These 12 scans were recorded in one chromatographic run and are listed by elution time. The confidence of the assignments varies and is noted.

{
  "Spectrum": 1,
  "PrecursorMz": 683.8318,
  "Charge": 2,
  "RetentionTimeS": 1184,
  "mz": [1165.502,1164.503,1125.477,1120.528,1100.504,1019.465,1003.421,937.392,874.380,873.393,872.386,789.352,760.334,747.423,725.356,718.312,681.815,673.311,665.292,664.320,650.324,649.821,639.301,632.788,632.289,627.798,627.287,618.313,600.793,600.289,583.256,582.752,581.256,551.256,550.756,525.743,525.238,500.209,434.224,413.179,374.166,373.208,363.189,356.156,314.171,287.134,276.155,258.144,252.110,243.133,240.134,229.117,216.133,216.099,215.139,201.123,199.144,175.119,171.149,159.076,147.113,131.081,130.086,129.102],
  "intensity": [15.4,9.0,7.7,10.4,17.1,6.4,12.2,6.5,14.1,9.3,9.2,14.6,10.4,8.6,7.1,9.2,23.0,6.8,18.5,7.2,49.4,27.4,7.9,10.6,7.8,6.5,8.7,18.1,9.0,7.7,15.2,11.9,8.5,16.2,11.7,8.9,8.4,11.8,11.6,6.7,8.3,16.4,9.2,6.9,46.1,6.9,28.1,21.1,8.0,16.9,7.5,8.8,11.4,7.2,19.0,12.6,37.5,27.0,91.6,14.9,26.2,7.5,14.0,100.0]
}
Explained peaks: 147.113 = y1 +K; 276.155 = y2 +E; 373.208 = y3 +P; 1125.477 = y9; 627.287 = y10^2+ +K; 129.102 = y1-H2O; 130.086 = y1-NH3; 258.144 = y2-H2O
Putative peptide: IKEEM(ox)EAFPEK [high]
Formula: C60H95N13O21S; Mass error: +0.3 ppm; Share of listed intensity explained: 21%; Stretches of unproven order: E3-F8

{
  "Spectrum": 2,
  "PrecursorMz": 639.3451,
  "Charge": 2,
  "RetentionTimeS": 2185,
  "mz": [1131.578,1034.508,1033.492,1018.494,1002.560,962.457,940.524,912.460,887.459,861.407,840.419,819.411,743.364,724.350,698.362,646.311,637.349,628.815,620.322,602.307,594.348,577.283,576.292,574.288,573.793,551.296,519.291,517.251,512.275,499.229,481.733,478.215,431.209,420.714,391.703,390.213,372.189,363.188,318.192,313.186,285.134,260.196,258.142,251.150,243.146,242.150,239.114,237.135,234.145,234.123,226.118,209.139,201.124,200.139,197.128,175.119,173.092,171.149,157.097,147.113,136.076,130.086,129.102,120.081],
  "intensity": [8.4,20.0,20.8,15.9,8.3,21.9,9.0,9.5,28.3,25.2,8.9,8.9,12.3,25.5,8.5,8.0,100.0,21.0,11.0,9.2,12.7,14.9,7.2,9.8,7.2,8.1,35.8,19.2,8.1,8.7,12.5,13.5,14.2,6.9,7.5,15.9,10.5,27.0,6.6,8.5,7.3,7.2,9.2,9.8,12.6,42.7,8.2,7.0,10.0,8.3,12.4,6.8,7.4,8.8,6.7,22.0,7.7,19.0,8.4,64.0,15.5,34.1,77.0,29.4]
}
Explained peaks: 147.113 = y1 +K; 260.196 = y2 +I; 1002.560 = y8; 646.311 = b5; 1018.494 = b8 +EDK; 1131.578 = b9 +I; 129.102 = y1-H2O; 130.086 = y1-NH3
Putative peptide: KM(ox)EQLEDKIK [high]
Formula: C54H96N14O19S; Mass error: +4.7 ppm; Share of listed intensity explained: 21%; Stretches of unproven order: K1-M2, E3-L5, E6-K8
Another precursor seems to contribute: AGIATHFVDSEK (2+), giving 242.150 = b3; 313.186 = b4; 363.188 = y3; 478.215 = y4; 551.296 = b6; 577.283 = y5; 698.362 = b7; 724.350 = y6; 861.407 = y7; 912.460 = b9; 962.457 = y8; 1033.492 = y9

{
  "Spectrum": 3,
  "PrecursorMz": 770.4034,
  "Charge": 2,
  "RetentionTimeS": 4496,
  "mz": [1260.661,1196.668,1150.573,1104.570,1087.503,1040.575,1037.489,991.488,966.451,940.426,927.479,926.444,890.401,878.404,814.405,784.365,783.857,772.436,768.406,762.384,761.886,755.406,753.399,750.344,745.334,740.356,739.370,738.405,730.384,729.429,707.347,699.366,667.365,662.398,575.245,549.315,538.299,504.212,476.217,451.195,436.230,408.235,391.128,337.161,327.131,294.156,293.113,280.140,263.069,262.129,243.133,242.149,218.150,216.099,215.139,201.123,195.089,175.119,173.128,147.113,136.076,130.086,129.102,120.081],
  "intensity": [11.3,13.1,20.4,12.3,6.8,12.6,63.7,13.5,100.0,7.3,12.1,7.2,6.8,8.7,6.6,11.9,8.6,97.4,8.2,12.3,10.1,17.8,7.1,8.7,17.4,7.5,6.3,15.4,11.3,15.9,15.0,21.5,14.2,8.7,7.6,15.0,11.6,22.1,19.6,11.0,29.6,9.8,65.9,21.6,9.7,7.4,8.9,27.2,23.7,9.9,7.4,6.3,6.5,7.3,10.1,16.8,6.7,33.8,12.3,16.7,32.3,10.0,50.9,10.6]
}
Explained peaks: 175.119 = y1 +R; 451.195 = y3 +EM(ox); 750.344 = y6 +ALD; 878.404 = y7 +Q; 991.488 = y8 +L; 1104.570 = y9 +L; 1260.661 = y11 +GV; 699.366 = y12^2+ +H; 280.140 = b3 +AAH; 337.161 = b4 +G; 436.230 = b5 +V; 549.315 = b6 +L; 662.398 = b7 +L; 814.405 = y7-CH4SO; 1040.575 = y9-CH4SO; 1196.668 = y11-CH4SO; 667.365 = y12-CH4SO^2+; 262.129 = b3-H2O; 408.235 = a5; 738.405 = prec-CH4SO^2+; 761.886 = prec-NH3^2+; 294.156 = internal HGV; 762.384 = prec-NH3^2+ isotope
Putative peptide: AAHGVLLQALDEM(ox)R [very high]
Formula: C65H110N20O21S; Mass error: +3.1 ppm; Share of listed intensity explained: 29%; Stretches of unproven order: A9-D11, E12-M13

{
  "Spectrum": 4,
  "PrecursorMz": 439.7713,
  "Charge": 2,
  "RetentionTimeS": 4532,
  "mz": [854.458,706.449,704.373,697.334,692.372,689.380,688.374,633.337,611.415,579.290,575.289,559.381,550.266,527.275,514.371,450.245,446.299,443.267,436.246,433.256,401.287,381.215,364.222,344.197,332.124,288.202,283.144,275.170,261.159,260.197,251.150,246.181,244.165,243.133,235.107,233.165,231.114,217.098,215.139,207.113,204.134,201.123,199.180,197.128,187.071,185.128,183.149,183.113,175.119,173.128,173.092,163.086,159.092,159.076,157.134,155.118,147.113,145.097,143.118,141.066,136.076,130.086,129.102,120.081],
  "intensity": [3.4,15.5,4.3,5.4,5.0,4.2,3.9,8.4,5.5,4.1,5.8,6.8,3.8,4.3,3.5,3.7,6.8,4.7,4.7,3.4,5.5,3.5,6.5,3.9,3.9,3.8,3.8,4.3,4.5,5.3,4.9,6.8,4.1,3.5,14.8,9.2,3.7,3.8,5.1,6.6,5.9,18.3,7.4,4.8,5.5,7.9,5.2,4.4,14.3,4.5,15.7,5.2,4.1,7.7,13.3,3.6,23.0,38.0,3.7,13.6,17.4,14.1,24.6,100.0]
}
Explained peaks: 147.113 = y1 +K; 246.181 = y2 +V; 446.299 = y4 +TV; 559.381 = y5 +L; 706.449 = y6 +F; 173.092 = b2 +TA; 129.102 = y1-H2O; 130.086 = y1-NH3; 215.139 = y4-NH3^2+; 145.097 = a2; 173.128 = internal TV-CO; 183.113 = internal TV-H2O; 201.123 = internal TV; 233.165 = internal FL-CO; 261.159 = internal FL; 120.081 = imm(F)
Putative peptide: TAFLTVVK [very high]
Formula: C42H71N9O11; Mass error: +0.8 ppm; Share of listed intensity explained: 52%; Stretches of unproven order: T1-A2, T5-V6

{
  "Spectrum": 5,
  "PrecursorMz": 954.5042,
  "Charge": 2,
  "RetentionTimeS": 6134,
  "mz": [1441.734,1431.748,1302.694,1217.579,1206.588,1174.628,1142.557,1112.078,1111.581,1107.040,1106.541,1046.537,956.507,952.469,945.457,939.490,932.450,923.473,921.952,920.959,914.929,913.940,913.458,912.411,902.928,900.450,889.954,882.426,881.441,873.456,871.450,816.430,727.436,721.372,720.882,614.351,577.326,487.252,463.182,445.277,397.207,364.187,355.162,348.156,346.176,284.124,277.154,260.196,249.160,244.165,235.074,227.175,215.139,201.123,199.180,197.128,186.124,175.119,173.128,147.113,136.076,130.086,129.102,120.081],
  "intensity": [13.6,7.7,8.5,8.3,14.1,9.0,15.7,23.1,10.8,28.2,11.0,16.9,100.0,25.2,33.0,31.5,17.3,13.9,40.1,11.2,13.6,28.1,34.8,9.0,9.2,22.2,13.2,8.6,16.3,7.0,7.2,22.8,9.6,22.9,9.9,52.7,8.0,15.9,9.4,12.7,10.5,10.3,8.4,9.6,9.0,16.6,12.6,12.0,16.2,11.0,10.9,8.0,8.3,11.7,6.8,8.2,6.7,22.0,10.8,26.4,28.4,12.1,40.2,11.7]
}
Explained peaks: 147.113 = y1 +K; 260.196 = y2 +I; 445.277 = y4 +GQ; 1046.537 = y9; 1174.628 = y10 +K; 1302.694 = y11 +Q; 1431.748 = y12 +E; 816.430 = y14^2+ +SL; 277.154 = b2 +YL; 364.187 = b3 +S; 881.441 = b15^2+; 129.102 = y1-H2O; 130.086 = y1-NH3; 346.176 = b3-H2O; 249.160 = a2; 487.252 = internal EQKT; 136.076 = imm(Y)
Putative peptide: YLSLEQKTEELEGQIK [very high]
Formula: C84H138N20O30; Mass error: +2.7 ppm; Share of listed intensity explained: 25%; Stretches of unproven order: Y1-L2, T8-E12, G13-Q14

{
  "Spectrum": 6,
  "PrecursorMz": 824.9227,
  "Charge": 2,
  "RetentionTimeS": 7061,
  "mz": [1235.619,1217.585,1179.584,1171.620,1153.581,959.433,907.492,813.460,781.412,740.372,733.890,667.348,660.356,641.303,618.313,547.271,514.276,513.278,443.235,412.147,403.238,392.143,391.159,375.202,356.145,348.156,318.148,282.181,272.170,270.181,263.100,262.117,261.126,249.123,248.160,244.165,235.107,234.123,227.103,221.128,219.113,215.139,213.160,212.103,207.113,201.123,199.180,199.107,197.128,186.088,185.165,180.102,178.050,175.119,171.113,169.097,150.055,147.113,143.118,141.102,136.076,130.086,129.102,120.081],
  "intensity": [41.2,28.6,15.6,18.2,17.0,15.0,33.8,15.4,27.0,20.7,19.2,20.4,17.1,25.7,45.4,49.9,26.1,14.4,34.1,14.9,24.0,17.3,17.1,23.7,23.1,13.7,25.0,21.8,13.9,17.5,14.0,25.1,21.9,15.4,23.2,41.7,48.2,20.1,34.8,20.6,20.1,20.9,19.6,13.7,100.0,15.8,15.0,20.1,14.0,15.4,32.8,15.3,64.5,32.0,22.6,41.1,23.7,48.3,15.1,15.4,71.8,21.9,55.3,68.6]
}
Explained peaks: 175.119 = y1 +R; 272.170 = y2 +P; 547.271 = y4 +QM(ox); 660.356 = y5 +I; 219.113 = b2 +FA; 348.156 = b3 +E; 120.081 = imm(F)
Putative peptide: FAEAPSC(cam)LIIQM(ox)PR [high]
Formula: C72H117N19O21S2; Mass error: +11.9 ppm; Share of listed intensity explained: 12%; Stretches of unproven order: F1-A2, A4-I9, Q11-M12

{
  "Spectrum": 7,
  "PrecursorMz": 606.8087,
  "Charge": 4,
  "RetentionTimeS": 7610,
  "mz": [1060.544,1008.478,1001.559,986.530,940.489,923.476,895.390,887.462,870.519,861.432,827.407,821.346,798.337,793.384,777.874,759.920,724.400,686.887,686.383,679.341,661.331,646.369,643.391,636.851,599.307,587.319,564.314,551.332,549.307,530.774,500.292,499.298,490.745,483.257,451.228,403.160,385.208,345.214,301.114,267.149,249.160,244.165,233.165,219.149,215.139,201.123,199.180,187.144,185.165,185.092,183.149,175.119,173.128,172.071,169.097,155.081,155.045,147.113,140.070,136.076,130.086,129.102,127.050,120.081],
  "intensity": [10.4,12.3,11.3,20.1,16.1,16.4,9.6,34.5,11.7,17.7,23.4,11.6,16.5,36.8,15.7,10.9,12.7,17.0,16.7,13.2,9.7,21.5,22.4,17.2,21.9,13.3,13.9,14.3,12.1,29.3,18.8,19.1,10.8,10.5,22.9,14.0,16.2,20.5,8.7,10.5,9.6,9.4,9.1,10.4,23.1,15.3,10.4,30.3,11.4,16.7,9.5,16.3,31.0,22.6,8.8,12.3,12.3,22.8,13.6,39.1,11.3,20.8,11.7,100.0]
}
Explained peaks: 147.113 = y1 +K; 345.214 = y3 +PT; 724.400 = y6 +EIH; 887.462 = y7 +Y; 986.530 = y8 +V; 129.102 = y1-H2O; 130.086 = y1-NH3; 120.081 = imm(F); 136.076 = imm(Y)
Putative peptide: ETSIFSYREDPIVYEIHPTK [high]
Formula: C111H166N26O35; Mass error: +2.0 ppm; Share of listed intensity explained: 25%; Stretches of unproven order: E1-I12, E15-H17, P18-T19

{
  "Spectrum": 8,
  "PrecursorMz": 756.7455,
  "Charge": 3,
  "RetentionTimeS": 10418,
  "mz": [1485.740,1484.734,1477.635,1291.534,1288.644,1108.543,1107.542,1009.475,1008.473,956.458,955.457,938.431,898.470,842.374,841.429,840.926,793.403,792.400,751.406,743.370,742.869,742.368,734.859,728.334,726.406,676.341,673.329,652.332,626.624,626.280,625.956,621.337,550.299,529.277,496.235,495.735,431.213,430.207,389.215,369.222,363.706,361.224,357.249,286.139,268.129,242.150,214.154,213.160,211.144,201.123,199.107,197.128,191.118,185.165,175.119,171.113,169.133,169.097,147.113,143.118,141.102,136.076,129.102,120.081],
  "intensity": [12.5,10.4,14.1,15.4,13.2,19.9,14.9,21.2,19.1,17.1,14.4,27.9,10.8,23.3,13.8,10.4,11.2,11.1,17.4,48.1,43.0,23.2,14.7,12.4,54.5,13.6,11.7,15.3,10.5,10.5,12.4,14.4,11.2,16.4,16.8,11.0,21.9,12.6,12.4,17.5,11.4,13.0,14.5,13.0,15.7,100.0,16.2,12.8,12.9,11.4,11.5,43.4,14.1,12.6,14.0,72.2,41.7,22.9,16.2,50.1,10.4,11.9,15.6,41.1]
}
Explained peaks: 175.119 = y1 +R; 726.406 = y6; 363.706 = y6^2+; 1288.644 = y12; 242.150 = b2 +QL; 652.332 = b6-NH3; 214.154 = a2; 120.081 = imm(F)
Putative peptide: QLAENLVVIGGTSM(ox)LPGFLHR [low]

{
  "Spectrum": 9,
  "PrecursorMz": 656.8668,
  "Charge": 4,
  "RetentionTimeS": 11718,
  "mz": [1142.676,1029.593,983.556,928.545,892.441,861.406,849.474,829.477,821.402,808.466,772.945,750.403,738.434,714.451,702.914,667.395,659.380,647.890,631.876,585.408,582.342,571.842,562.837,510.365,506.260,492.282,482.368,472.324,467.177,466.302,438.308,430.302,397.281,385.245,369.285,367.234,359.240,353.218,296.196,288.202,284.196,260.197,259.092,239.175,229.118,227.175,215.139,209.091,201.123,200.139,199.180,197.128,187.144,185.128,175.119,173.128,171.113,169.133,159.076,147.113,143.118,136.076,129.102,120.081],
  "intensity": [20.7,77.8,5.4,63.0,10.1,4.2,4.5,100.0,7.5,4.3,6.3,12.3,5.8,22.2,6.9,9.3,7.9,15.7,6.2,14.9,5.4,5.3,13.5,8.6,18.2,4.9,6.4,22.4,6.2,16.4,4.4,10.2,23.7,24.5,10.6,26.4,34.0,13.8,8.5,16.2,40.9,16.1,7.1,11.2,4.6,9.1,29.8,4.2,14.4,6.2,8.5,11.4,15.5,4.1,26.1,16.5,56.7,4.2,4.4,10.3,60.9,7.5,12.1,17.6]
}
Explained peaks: 147.113 = y1 +K; 506.260 = y4 +PFD; 821.402 = y7 +DSL; 892.441 = y8 +A; 582.342 = b10^2+; 631.876 = b11^2+ +V; 667.395 = b12^2+ +A; 702.914 = b13^2+ +A; 738.434 = b14^2+ +A; 129.102 = y1-H2O; 772.945 = b15-H2O^2+; 808.466 = b16-H2O^2+; 120.081 = imm(F)
Putative peptide: KRIEPLSPELVAAASAVADSLPFDK [high]
Formula: C118H194N30O37; Mass error: +6.1 ppm; Share of listed intensity explained: 11%; Stretches of unproven order: K1-L10, S15-V17, D19-L21, P22-D24

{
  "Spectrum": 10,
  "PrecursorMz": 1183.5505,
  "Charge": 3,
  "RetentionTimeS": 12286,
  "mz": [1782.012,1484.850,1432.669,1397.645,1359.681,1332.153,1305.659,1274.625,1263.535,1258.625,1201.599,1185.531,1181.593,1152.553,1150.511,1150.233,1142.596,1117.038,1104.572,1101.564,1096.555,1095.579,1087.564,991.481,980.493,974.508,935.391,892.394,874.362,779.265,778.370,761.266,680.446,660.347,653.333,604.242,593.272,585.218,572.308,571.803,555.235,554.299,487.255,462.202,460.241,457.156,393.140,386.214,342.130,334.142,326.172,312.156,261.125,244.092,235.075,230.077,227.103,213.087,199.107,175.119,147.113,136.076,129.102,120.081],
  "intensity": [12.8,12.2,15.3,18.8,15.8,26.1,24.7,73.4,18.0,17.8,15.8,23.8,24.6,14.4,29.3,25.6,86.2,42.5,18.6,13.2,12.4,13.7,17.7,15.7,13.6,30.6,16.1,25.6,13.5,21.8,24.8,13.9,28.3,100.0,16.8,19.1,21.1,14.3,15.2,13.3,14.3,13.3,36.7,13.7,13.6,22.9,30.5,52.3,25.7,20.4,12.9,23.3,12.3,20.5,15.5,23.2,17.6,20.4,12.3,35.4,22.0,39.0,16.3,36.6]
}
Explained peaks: 175.119 = y1 +R; 386.214 = y3 +PN; 974.508 = y8; 1142.596 = y10 +PA; 571.803 = y10^2+; 1305.659 = y11 +Y; 653.333 = y11^2+; 604.242 = b6; 935.391 = b9 +M(ox)AL; 120.081 = imm(F); 136.076 = imm(Y); 572.308 = y10^2+ isotope
Putative peptide: NADM(ox)GVM(ox)ALTYDPTTALQNGFYPAPYNITPNR [high]
Formula: C156H234N40O51S2; Mass error: -2.6 ppm; Share of listed intensity explained: 25%; Stretches of unproven order: N1-V6, M7-L9, T10-F21, P23-A24, P25-T29, P30-N31

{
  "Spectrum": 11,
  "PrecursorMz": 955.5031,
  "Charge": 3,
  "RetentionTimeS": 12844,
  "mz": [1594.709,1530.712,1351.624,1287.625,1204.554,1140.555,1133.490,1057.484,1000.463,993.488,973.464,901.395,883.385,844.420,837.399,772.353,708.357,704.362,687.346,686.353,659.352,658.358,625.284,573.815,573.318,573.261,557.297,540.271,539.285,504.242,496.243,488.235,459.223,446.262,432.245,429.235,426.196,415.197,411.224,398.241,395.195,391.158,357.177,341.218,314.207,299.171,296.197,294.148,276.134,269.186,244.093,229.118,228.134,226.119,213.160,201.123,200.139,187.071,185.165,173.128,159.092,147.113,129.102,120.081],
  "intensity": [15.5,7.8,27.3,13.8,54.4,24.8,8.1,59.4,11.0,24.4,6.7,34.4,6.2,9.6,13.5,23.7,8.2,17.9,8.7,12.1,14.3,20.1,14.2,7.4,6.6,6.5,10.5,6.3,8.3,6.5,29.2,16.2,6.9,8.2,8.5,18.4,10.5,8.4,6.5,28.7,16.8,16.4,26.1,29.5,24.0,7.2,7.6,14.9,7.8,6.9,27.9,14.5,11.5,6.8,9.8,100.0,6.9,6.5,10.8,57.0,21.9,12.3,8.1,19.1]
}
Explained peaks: 147.113 = y1 +K; 488.235 = y4 +PED; 213.160 = b2 +IV; 341.218 = b3 +Q; 129.102 = y1-H2O; 185.165 = a2
Putative peptide: IVQVAQAM(ox)SLTEDVLAAALADHLPEDK [low]
Another precursor seems to contribute: SLIDQFFGVEFETTM(ox)K (2+), giving 201.123 = b2; 294.148 = y2; 314.207 = b3; 395.195 = y3; 429.235 = b4; 496.243 = y4; 557.297 = b5; 625.284 = y5; 704.362 = b6; 772.353 = y6; 901.395 = y7; 1000.463 = y8; 1057.484 = y9; 1204.554 = y10; 1351.624 = y11; 1594.709 = y13

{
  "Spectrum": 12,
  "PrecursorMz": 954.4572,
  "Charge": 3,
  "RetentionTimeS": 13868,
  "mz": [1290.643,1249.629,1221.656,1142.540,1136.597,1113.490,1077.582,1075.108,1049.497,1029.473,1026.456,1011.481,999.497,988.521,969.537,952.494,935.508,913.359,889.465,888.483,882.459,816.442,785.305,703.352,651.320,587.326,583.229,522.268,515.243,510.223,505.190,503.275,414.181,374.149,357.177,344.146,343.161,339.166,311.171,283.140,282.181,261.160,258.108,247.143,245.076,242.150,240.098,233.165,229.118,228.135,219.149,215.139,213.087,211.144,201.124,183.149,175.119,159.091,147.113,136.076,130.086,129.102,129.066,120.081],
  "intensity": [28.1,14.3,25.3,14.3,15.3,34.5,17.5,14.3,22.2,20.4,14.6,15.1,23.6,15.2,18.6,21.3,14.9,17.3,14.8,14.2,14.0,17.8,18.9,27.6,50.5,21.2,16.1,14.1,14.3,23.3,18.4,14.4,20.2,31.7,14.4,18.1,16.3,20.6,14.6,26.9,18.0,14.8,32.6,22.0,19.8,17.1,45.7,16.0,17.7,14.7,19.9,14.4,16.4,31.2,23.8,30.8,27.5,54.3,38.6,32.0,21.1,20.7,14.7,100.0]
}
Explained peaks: 147.113 = y1 +K; 510.223 = y4 +SM(ox)E; 1026.456 = y8; 1113.490 = y9 +S; 258.108 = b2 +EQ; 357.177 = b3 +V; 1029.473 = b9; 129.102 = y1-H2O; 130.086 = y1-NH3; 1049.497 = y9-CH4SO; 240.098 = b2-H2O; 339.166 = b3-H2O; 583.229 = b5-H2O; 343.161 = internal QVD; 344.146 = internal VDE; 120.081 = imm(F)
Putative peptide: EQVDEVTDLLASFTSLSLQM(ox)QSM(ox)EK [high]
Formula: C120H197N29O47S2; Mass error: +4.9 ppm; Share of listed intensity explained: 32%; Stretches of unproven order: E1-Q2, D4-L9, L10-L16, L18-Q21, S22-E24

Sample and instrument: The biological source of the sample is Homo sapiens. Recorded for this sample: strain: SUM159; material: cancer cells; resistance: MZ1-resistant; extract: total proteome. Digested with trypsin. Ions fragmented via HCD.